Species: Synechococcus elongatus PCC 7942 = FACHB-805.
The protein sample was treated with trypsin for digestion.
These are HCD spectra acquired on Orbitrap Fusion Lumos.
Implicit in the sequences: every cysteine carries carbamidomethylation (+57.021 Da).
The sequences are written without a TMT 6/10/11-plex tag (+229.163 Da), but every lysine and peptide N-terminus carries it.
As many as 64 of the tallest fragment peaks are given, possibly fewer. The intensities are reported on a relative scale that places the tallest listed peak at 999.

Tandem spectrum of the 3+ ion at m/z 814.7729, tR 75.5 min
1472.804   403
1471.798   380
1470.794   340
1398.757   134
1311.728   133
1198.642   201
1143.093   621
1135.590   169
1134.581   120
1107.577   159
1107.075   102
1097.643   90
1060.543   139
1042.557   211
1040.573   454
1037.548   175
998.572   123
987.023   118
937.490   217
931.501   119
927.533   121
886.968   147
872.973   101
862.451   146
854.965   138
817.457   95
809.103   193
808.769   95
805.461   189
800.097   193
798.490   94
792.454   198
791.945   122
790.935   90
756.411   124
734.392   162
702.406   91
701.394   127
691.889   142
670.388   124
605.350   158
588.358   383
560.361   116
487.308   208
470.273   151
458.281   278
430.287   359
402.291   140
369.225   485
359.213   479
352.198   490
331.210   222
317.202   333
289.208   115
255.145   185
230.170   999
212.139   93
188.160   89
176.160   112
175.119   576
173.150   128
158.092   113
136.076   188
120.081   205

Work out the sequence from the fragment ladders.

The precursor appears at m/z 814.7729 with charge 3+; its neutral mass is 2441.297 Da.

The y ladder begins at 19.018 (water plus a proton) and is read from the C-terminus:
y1 175.119: +156.101 = R
y3 369.225: +194.106 = maybe P + P
y4 470.273: +101.048 = T
y6 670.388: +200.115 = a gap that may be L/I + S, or T + V (this step gives no order)
y7 817.457: +147.069 = F
y8 931.501: +114.044 = N
y9 1060.543: +129.042 = E
Gap between the last y ion and the whole peptide (MH+): 1381.76 = a gap, not read here

b ions read from the N-terminal end; the starting point is a proton (1.007):
b1 359.213: +358.206 = E with the terminal +229.16
b2 458.281: +99.068 = V
b3 605.350: +147.069 = F
b4 734.392: +129.042 = E
b5 862.451: +128.059 = Q

Across the two ladders, b 862.451 to the complement of y 1060.543: 520.32 = a gap that may be K(+229.16) + Y (this step gives no order)

Result: EVFEQ<520.32>ENF<200.115>T<194.106>R, incomplete where a mass is shown.

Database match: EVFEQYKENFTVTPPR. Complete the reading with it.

520.32: YK[TMT6plex], 520.321 by calculation
200.115: TV, 200.116 by calculation
194.106: PP, 194.106 by calculation
Whole peptide: calculated 2441.300 Da, measured 2441.297.

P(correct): 0.99
Ion assignments: 120.08 -> imm F | 136.08 -> imm Y | 158.09 -> y1-NH3 | 175.12 -> y1 | 230.17 -> cleaved tag | 255.15 -> y2-NH3 | 352.20 -> y3-NH3 | 359.21 -> b1 | 369.23 -> y3 | 430.29 -> a2 | 458.28 -> b2 | 470.27 -> y4 | 605.35 -> b3 | 670.39 -> y6 | 691.89 -> b7++ | 734.39 -> b4 | 756.41 -> b8++ | 790.94 -> y11++ | 808.77 -> parent-H2O+++ | 809.10 -> parent-NH3+++ | 817.46 -> y7 | 854.97 -> y12++ | 862.45 -> b5 | 886.97 -> b10++ | 931.50 -> y8 | 937.49 -> b11++ | 987.02 -> b12++ | 1037.55 -> b13++ | 1042.56 -> y15++ | 1060.54 -> y9
Further peaks fit a co-eluting peptide: SLGTPIEAVAEGVR (2+), giving 331.21 -> y3 | 487.31 -> b3 | 588.36 -> b4 | 701.39 -> y7 | 798.49 -> b6 | 927.53 -> b7 | 998.57 -> b8 | 1040.57 -> y10 | 1097.64 -> b9 | 1198.64 -> y12 | 1311.73 -> y13